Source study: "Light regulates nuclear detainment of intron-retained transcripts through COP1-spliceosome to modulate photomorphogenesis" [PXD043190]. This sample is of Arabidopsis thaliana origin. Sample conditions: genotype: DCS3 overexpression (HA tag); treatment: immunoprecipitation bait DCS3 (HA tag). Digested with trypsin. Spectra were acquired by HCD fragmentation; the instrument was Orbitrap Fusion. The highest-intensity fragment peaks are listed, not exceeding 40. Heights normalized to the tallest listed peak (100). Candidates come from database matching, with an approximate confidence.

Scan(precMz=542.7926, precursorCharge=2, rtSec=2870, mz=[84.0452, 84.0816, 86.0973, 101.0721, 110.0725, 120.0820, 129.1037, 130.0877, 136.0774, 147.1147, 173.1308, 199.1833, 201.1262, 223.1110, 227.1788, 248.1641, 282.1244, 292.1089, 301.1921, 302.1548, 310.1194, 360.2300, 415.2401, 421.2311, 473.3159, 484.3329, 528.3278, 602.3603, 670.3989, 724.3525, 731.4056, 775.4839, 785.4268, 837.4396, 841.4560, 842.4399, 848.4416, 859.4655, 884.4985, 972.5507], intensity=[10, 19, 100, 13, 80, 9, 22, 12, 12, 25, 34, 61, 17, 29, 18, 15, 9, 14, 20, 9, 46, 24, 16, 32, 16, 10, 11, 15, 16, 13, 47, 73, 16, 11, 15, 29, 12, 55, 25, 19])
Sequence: DGHPGFLLTK (prob. 90%)
Calculated monoisotopic mass: 1083.5713 Da | Observed mass: 1083.571 Da
Fragment matches: imm. K-NH3 (84.0816), imm. L/I (86.0973), imm. H (110.0725), imm. F (120.0820), y1-H2O (129.1037), y1-NH3 (130.0877), y1 (147.1147), y2 (248.1641), a3 (282.1244), b3-H2O (292.1089), PGF internal (302.1548), b3 (310.1194), PGFL internal (415.2401), PGFLL internal (528.3278), b7 (724.3525), y7 (775.4839), b8 (837.4396)
Likely also present: ILQEEIGGVK, 2+, precursor 543.31. Ions: b2 (227.1788), y4 (360.2300), y5 (473.3159), y6 (602.3603), y7 (731.4056), y8 (859.4655), y9 (972.5507)